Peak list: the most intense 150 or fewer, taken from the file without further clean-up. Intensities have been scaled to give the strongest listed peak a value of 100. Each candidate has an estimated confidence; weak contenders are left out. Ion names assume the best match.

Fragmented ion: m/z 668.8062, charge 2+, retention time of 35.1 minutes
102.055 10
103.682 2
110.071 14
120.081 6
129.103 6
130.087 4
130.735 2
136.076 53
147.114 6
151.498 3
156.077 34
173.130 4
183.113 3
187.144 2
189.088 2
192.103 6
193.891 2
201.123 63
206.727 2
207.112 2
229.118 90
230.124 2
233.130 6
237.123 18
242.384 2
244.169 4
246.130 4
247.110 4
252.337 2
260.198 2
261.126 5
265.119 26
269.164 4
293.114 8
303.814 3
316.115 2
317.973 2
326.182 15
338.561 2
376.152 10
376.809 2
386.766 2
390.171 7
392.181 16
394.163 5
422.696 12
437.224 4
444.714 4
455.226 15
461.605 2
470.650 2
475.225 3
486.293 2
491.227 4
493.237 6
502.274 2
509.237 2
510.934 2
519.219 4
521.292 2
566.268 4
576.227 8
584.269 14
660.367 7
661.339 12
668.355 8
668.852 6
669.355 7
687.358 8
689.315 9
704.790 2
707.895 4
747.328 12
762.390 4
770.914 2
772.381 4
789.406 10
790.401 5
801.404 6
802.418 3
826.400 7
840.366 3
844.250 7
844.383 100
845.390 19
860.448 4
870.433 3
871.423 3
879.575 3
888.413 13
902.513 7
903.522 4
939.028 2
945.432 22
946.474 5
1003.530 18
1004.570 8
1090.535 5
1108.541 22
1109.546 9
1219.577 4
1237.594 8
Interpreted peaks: 844.383 -> y7+ | 229.118 -> b2+ | 201.123 -> a2+ | 136.076 -> imm Y | 156.077 -> y1+ | 265.119 -> internal YT | 945.432 -> y8+ | 845.390 -> y7+ 13C | 237.123 -> internal YT-CO | 392.181 -> b3+ | 455.226 -> y4+ | 326.182 -> y3+ | 110.071 -> imm H | 584.269 -> y5+ | 747.328 -> y6+ | 422.696 -> y7++ | 376.152 -> internal EYT-H2O | 102.055 -> imm E | 689.315 -> internal PYEEGL | 576.227 -> internal PYEEG | 293.114 -> internal EY | 233.130 -> internal PY-CO | 261.126 -> internal PY | 394.163 -> internal EYT | 269.164 -> y2+ | 247.110 -> internal YT-H2O | 316.115 -> internal EEG | 230.124 -> b2+ 13C
Possible sequences:
#1 VEYTPYEEGLH | 99%
Theoretical neutral mass: 1335.5983 Da | Precursor error: -0.3 ppm | Organism: Homo sapiens | Order taken from the database: V1-E2

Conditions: Sample from Homo sapiens. Protein extracts digested with trypsin, each sample separated into about 24 fractions, analysed by nanoLC-MS/MS on LTQ Orbitrap Velos or LTQ Orbitrap Elite. The fragmentation method was HCD.